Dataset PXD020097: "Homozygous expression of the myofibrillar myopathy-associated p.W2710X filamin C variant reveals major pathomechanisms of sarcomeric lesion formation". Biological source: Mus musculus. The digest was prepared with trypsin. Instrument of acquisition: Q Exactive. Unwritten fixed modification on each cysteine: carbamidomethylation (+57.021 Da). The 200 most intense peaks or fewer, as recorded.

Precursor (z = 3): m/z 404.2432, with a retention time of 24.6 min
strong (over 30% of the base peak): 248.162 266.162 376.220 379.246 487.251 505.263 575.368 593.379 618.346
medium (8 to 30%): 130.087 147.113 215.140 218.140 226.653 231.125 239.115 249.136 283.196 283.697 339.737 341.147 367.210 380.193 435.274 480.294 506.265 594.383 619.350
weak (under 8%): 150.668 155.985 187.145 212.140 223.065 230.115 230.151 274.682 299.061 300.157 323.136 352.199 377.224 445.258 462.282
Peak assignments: y1 +K at 147.11 | y2 +T at 248.16 | y4 +GA at 376.22 | y5 +E at 505.26 | y6 +I at 618.35 | b2 +KH at 266.16 | b3 +T at 367.21 | b4 +L at 480.29 | b5 +I at 593.38 | y1-17 at 130.09 | y2-18 at 230.15 | y5-18 at 487.25 | b2-17 at 249.14 | b4-18 at 462.28 | b5-18 at 575.37 | TL-28 internal at 187.15 | TL internal at 215.14 | GAT internal at 230.12 | HT internal at 239.12 | IEG internal at 300.16 | HTL internal at 352.20 | y4+i at 377.22 | y5+i at 506.27 | b5+i at 594.38 | y6+i at 619.35
Proposed peptide: KHTLIIEGATK - 0.99
Mods: none; Elemental formula: C54H95N15O16; Monoisotopic mass: 1209.7081 Da; Mass error: -0.3 ppm; Cleavages seen: 8 of 10; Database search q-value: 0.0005; Protein match: Myosin-binding protein C, slow-type (Mybpc1, A0A571BEN1); Residues: 384-394; Organism: Mus musculus; Measured neutral mass: 1209.708 Da; Order taken from the database: K1-H2, G8-A9